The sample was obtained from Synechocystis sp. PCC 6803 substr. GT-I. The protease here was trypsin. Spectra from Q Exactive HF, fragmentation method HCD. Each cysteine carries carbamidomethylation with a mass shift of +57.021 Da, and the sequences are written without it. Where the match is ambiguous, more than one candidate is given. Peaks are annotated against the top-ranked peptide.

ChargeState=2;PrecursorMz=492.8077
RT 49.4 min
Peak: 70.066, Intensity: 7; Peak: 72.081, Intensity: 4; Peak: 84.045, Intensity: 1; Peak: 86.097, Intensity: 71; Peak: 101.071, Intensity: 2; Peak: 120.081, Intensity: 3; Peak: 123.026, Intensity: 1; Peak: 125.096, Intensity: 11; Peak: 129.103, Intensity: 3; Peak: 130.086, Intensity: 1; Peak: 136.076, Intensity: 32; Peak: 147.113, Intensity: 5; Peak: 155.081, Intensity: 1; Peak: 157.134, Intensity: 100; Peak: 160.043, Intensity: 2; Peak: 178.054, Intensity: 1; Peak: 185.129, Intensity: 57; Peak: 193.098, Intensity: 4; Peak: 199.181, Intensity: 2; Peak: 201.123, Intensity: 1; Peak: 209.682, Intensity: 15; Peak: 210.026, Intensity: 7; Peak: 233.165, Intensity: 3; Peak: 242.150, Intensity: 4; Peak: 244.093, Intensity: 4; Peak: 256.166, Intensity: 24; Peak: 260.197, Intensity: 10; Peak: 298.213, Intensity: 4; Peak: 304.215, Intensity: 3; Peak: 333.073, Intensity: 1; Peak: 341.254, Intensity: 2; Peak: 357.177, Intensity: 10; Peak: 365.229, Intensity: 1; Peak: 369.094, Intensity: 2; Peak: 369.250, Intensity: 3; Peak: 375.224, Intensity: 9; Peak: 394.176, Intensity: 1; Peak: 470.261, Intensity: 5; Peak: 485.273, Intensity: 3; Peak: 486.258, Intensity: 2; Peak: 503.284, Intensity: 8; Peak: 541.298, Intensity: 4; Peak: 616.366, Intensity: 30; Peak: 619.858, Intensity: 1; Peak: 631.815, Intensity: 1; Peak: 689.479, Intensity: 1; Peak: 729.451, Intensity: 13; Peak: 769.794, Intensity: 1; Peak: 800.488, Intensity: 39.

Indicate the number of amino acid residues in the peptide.
Its length is 9 residues.

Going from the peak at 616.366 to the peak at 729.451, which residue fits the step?
The spacing of 113.085 matches leucine or isoleucine (L/I), whose residue mass is 113.084.

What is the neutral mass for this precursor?
The expression (m/z − 1.00728) × 2 evaluates to 983.601 Da.

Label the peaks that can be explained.
a2	157.134
imm(L/I)	86.097
b2	185.129
y7	800.488
y5	616.366
b3	256.166
y6	729.451
internal-LQD	357.177
y2	260.197
y3	375.224
y4	503.284
y1	147.113
internal-ILQD	470.261
internal-LQ	242.150
internal-QD	244.093
internal-LAI	298.213
y4-H2O	485.273
y1-H2O	129.103
b4	369.250
a4	341.254
y4-NH3	486.258
imm(Q)	101.071
y1-NH3	130.086
y6 2+	365.229
imm(Q-NH3)	84.045

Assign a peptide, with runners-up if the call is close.
ALAILQDLK
Conf.: near certain, 99%
Also possible: none in contention

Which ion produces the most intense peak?
mz=157.134; ion=a2; description=the first 2 residues (AL), charge 1+, minus CO

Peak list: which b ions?
b2, b3 and b4.

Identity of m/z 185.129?
That's b2 at m/z 185.129, in other words the first 2 residues (AL), charge 1+.

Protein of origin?
Slr1102 protein (slr1102, P72746), residues 740 to 748.